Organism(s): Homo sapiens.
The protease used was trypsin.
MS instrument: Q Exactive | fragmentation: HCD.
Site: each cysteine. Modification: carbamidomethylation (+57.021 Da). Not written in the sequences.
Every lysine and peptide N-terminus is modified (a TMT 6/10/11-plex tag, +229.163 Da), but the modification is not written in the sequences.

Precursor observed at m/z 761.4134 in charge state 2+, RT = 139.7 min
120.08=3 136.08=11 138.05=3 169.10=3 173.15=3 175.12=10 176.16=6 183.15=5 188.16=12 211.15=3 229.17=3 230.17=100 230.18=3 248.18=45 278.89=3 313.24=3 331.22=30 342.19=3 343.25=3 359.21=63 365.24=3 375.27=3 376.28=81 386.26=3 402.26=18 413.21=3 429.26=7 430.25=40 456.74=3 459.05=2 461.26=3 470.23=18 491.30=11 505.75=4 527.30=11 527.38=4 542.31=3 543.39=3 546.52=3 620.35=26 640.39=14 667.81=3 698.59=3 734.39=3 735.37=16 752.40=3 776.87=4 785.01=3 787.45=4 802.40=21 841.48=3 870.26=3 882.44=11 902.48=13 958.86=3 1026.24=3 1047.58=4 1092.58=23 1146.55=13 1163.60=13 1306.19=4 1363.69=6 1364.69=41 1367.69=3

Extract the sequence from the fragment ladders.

The 2+ precursor at m/z 761.4134 corresponds to a neutral mass of 1520.812 Da.

y series, read from the C-terminus, starting from water plus a proton (19.018):
y1 376.28: +357.26 = K(+229.16)
y2 491.30: +115.02 = D
y3 620.35: +129.05 = E
y4 735.37: +115.02 = D
y5 882.44: +147.07 = F
y7 1092.58: +210.14 = a gap (could be L/I + P, in either order)
y8 1163.60: +71.02 = A
Last y ion to whole peptide (MH+): 358.22 = E with the terminal +229.16

In the b series, reading runs from the N-terminus and begins at a proton (1.007):
b1 359.21: +358.20 = E with the terminal +229.16
b2 430.25: +71.04 = A
b3 527.30: +97.05 = P
b4 640.39: +113.09 = L/I
b5 787.45: +147.06 = F
b6 902.48: +115.03 = D
b8 1146.55: +244.07 = a gap (could be D + E, or M(+15.99) + P, in either order)
The last b ion falls 357.26 short of MH+ minus water, which corresponds to K(+229.16)

This spectrum was matched to EAPIFDEDK, which has a computed mass of 1520.813 Da. Telling L from I takes more than these masses.

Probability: 99%
Fragment assignments: F immonium (120.08), internal-AP (169.10), internal-PI-CO (183.15), internal-PI (211.15), intact tag (230.17), a1 (331.22), b1 (359.21), y1 (376.28), a2 (402.26), b2 (430.25), y2 (491.30), b3 (527.30), y3 (620.35), b4 (640.39), y4 (735.37), p-H2O++ (752.40), b5 (787.45), y5 (882.44), b6 (902.48), y7 (1092.58), b8 (1146.55), y8 (1163.60)